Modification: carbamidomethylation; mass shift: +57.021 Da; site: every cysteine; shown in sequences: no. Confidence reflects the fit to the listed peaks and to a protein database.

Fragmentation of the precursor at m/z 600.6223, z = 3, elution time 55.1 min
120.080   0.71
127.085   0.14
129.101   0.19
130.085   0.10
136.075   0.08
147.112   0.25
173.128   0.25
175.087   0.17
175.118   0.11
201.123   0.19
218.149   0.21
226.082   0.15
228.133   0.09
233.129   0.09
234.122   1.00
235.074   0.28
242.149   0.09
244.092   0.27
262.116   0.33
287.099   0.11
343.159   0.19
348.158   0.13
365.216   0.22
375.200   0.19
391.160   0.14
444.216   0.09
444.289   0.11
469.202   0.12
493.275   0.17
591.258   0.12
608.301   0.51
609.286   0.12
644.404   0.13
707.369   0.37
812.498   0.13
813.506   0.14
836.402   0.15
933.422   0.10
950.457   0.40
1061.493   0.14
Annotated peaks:
y1 +K: 147.112
y2 +A: 218.149
y3 +F: 365.216
y4 +Q: 493.275
y5 +D: 608.301
y6 +V: 707.369
y7 +E: 836.402
y8 +N: 950.457
b2 +NF: 262.116
b3 +L: 375.200
y1-H2O: 129.101
y1-NH3: 130.085
y2-NH3: 201.123
y8-NH3: 933.422
y9-NH3: 1061.493
b5-H2O: 591.258
a2: 234.122
internal-NE-H2O: 226.082
internal-SM[+15.9949]: 235.074
internal-IQ: 242.149
internal-NE: 244.092
internal-NEV: 343.159
internal-LSM[+15.9949]: 348.158
internal-DQF: 391.160
F immonium: 120.080
Suggested sequence: NFLSM[+15.9949]IQNEVDQFAK [very strong]
Formula: C79H122N20O26S | Intensity explained: 78% | Backbone bonds with an ion: 10 of 14 | Observed mass: 1798.845 Da | Stretches of unproven order: N1-F2, S4-Q7

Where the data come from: The protein sample was treated with trypsin for digestion. Fragment spectra were generated by HCD and measured on Orbitrap Exploris 480.